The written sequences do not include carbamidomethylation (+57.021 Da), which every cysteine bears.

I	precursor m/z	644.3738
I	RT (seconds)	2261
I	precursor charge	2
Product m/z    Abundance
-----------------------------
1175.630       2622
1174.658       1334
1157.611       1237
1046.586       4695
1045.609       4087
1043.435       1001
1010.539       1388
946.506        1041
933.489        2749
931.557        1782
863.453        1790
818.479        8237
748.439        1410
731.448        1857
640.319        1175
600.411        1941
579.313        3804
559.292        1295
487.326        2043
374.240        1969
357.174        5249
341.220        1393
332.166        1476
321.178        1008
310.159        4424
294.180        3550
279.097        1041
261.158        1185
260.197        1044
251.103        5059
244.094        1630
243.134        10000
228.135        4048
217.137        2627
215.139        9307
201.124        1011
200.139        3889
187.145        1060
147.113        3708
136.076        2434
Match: IENISMLINLK - secure
Elemental formula: C57H102N14O17S
Explained intensity: 64%
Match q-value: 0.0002
Precursor neutral mass: 1286.733 Da
What each peak is:
- y1, 147.113
- int NI-CO, 200.139
- int IS, 201.124
- a2, 215.139
- int NI, 228.135
- b2, 243.134
- int EN, 244.094
- y2, 260.197
- int ISM, 332.166
- int LIN, 341.220
- b3, 357.174
- y3, 374.240
- y4, 487.326
- y10-NH3++, 579.313
- y5, 600.411
- y6, 731.448
- y7, 818.479
- y8, 931.557
- b9-H2O, 1010.539
- y9, 1045.609
- y10-NH3, 1157.611
- y10, 1174.658

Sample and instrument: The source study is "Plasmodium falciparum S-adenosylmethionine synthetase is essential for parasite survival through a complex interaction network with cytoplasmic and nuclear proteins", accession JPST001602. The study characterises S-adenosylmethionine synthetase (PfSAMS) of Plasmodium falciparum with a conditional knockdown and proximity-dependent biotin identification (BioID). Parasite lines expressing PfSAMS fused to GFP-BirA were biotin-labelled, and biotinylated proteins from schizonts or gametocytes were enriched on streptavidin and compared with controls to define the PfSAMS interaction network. The sample was digested using trypsin. For these spectra the fragmentation method was HCD.